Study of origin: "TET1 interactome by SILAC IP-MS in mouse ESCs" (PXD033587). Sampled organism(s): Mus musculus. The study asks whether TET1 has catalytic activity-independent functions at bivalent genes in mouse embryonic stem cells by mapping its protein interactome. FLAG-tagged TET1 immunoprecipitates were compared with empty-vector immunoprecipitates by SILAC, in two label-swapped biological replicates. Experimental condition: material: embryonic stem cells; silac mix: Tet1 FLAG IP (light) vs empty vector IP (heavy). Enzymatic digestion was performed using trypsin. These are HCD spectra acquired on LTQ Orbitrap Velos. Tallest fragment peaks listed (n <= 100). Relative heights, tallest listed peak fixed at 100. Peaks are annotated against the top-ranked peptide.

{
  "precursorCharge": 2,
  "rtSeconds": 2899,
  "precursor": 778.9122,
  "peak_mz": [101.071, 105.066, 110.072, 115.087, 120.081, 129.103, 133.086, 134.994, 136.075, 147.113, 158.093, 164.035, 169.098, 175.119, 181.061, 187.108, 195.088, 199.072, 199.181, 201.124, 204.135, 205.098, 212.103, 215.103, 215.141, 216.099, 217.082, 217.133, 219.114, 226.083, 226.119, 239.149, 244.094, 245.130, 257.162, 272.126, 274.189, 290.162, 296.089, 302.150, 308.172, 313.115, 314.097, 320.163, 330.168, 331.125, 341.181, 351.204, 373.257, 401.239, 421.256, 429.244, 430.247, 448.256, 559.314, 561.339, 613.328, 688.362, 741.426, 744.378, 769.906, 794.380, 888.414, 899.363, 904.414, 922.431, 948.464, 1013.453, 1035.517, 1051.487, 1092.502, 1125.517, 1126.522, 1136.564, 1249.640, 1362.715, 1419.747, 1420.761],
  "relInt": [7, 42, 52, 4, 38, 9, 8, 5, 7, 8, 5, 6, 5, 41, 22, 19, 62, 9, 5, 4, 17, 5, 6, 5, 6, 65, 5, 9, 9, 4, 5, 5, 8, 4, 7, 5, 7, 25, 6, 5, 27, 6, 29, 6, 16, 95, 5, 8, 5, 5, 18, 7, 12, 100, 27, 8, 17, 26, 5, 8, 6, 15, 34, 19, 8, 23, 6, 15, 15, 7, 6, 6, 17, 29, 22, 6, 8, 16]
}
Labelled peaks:
175.119 → y1 +R
794.380 → y7
922.431 → y8 +Q
1035.517 → y9 +L
1136.564 → y10 +T
1249.640 → y11 +I
1362.715 → y12 +I
1419.747 → y13 +G
195.088 → b2 +HG
308.172 → b3 +I
421.256 → b4 +I
158.093 → y1-NH3
904.414 → y8-H2O
290.162 → b3-H2O
769.906 → prec-H2O^2
101.071 → imm. Q
110.072 → imm. H
120.081 → imm. F
Possible peptides:
1. HGIITLQAFSEANR, 99%
Formula: C68H109N21O21
Precursor error: -0.5 ppm
Bonds covered: 8 of 13
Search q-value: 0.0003
Protein match: Rho GTPase-activating protein 42 (Arhgap42, B2RQE8)
Protein positions: 315-328
Protein's organism: Mus musculus
Residues whose order the peaks leave open: A8-N13